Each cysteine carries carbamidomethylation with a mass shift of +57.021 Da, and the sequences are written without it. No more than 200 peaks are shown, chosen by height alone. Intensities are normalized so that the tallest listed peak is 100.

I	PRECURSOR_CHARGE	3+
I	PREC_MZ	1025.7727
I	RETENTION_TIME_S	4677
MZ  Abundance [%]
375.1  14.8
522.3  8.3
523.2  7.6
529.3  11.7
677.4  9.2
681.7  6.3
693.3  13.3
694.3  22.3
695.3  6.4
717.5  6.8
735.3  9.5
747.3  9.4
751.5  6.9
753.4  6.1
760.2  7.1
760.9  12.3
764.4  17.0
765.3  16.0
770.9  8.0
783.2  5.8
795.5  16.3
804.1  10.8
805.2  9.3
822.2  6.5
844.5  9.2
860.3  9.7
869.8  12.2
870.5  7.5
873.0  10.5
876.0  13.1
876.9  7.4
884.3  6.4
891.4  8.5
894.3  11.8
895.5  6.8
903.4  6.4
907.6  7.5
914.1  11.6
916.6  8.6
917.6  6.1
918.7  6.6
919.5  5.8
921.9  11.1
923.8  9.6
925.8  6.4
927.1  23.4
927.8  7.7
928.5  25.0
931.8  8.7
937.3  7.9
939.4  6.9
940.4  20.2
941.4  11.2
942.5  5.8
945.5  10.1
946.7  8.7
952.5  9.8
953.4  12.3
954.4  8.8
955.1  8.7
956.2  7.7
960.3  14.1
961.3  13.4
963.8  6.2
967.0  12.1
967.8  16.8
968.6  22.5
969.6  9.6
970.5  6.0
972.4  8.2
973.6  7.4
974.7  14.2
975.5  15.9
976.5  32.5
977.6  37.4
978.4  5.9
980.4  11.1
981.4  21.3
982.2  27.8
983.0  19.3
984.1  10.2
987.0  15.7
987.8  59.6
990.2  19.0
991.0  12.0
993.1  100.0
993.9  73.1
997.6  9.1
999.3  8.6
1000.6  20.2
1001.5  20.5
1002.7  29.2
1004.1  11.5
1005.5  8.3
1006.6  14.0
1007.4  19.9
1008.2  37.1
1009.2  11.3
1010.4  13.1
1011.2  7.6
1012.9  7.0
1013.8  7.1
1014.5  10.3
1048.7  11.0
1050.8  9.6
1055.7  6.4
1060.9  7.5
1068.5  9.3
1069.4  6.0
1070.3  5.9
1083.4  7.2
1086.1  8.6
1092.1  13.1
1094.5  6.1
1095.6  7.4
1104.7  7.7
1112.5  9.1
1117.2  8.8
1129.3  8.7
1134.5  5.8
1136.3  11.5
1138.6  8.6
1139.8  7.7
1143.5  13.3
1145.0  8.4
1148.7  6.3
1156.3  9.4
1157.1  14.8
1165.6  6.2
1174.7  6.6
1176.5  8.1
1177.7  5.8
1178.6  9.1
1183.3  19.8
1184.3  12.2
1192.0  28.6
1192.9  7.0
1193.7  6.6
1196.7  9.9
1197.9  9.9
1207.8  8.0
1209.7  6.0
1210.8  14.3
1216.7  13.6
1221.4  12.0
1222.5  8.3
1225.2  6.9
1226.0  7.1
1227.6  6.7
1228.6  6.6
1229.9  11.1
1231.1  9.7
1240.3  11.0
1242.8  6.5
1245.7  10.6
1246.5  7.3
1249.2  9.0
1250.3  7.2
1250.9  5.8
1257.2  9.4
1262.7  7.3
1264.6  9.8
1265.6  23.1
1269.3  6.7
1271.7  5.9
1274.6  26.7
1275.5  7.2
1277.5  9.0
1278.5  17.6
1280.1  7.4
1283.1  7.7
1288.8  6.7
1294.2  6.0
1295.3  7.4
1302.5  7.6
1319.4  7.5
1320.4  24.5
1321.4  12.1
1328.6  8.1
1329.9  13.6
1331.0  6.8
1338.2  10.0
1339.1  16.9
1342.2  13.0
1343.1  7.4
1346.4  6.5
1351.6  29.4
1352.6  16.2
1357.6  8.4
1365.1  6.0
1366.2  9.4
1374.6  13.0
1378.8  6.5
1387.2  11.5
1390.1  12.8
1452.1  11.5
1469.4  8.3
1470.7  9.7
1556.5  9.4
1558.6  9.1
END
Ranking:
1) ESLAQGPDAATADELSS(ph)LGSDSEANGFAER (confidence 50%)
2) ESLAQGPDAATADELS(ph)SLGSDSEANGFAER (confidence 25%)
3) ESLAQGPDAATADELSSLGS(ph)DSEANGFAER (confidence 20%)
Protein match: TBC1 domain family member 10A (Tbc1d10a, P58802) | Location: 24-53 | Species: Mus musculus
What each peak is (best match):
  375.1 y3
  522.3 y4
  529.3 b5
  693.3 y6
  735.3 b15^2+
  764.4 y7
  804.1 y15^2+
  940.4 b10
  941.4 b10 M+1
  980.4 y9
  993.1 prec-H3PO4^3+
  1048.7 b21^2+
  1068.5 y20^2+
  1092.1 b22^2+
  1094.5 b12-H2O
  1112.5 b12
  1192.0 b24^2+
  1225.2 y25-H3PO4^2+
  1227.6 b13
  1245.7 y24^2+
  1249.2 b25^2+

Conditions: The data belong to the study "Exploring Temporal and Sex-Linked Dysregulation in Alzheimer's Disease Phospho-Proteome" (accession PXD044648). The sample was sourced from Mus musculus. Conditions of this sample: material: hippocampus; time: 9 months of age; extract: TiO2-enriched phosphopeptides. Proteins were digested with trypsin. Instrument: LTQ Orbitrap Elite, CID. Low-resolution MS/MS; allow 0.5 m/z on fragment masses.